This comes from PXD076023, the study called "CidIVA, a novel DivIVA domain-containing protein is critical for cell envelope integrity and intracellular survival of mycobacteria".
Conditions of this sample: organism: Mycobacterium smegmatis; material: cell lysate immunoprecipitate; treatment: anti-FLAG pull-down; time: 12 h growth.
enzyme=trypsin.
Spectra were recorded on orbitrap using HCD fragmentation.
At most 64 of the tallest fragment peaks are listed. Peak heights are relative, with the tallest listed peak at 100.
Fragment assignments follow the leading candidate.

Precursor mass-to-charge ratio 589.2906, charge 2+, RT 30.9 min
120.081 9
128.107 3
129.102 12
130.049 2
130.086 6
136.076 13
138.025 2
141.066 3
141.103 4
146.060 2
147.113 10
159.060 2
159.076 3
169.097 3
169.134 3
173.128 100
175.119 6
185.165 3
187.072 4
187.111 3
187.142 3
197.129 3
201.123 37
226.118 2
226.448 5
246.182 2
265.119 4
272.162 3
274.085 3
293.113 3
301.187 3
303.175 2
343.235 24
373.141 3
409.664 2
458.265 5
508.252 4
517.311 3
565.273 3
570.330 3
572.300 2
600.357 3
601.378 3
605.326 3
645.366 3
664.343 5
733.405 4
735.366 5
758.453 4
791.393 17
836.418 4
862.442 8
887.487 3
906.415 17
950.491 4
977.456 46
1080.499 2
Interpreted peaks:
m/z 147.113: y1 +K
m/z 246.182: y2 +V
m/z 343.235: y3 +P
m/z 458.265: y4 +D
m/z 605.326: y5 +F
m/z 791.393: y7 +GE
m/z 906.415: y8 +D
m/z 977.456: y9 +A
m/z 201.123: b2 +SI
m/z 272.162: b3 +A
m/z 129.102: y1-H2O
m/z 130.086: y1-NH3
m/z 173.128: a2
m/z 159.076: AD-CO internal
m/z 169.134: PV-CO internal
m/z 187.072: AD internal
m/z 197.129: PV internal
m/z 120.081: imm. F
ID: SIADGEFDPVK [0.99]
Mass error: +0.3 ppm
Share of listed intensity explained: 69%
Backbone bonds with an ion: 8 of 10
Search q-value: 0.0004
Peptide ends: one end was not made by the enzyme
Order taken from the database: S1-I2, G5-E6